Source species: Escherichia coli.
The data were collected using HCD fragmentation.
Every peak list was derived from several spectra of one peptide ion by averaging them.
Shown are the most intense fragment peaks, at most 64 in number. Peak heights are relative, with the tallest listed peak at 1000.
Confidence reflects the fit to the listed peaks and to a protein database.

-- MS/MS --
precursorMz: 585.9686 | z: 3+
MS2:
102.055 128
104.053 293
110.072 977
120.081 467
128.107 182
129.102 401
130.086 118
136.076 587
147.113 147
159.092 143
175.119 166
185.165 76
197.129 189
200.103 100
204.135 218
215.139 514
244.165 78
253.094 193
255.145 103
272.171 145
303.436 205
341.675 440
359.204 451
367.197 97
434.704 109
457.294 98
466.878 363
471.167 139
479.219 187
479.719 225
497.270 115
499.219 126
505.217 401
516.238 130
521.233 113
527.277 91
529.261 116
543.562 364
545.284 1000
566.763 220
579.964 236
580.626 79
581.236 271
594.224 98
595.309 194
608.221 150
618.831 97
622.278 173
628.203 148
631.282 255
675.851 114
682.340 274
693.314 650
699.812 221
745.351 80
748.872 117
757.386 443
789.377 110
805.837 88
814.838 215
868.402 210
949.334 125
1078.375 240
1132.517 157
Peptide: EIYNKDGNKVDLYGK
Assignment confidence: 99%
Modified residues: none; Bond coverage: 8 of 14; Source protein: Outer membrane porin F (ompF, P02931); Position in protein: 24-38; Taxon: Escherichia coli; Order not fixed by the main ion series: E1-I2, K5-D6, G7-V10, D11-L12
Interpreted peaks: 147.11 y(1), 204.14 y(2), 367.20 y(3), 595.31 y(5), 497.27 y(9)^2+, 618.83 y(11)^2+, 675.85 y(12)^2+, 757.39 y(13)^2+, 129.10 y(1)-H2O, 130.09 y(1)-NH3, 748.87 y(13)-NH3^2+, 745.35 b(6)-H2O, 102.06 a(1), 215.14 a(2), 579.96 precursor-H2O^3+, 521.23 internal YNKD, 136.08 imm(Y)